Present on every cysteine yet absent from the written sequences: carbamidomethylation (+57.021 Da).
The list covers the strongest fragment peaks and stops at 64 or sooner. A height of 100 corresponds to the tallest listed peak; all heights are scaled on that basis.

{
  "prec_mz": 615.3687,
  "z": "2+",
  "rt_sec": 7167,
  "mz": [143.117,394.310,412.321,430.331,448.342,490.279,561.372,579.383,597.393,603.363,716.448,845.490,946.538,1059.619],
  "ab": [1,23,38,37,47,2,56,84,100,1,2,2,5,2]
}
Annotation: 490.279 y4 | 603.363 y5 +I | 716.448 y6 +L | 845.490 y7 +E | 946.538 y8 +T | 1059.619 y9 +I | 143.117 a2
Rank 1: AVITELIAMLR
Confidence: highly likely, 90%
Error: +1.2 ppm
Explained intensity: 4%
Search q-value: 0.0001
Observed mass: 1228.723 Da

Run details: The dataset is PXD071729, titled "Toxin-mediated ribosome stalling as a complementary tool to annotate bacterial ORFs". organism=Mycobacterium tuberculosis H37Rv. enzyme=trypsin. The experiment used Orbitrap Eclipse as its mass spectrometer.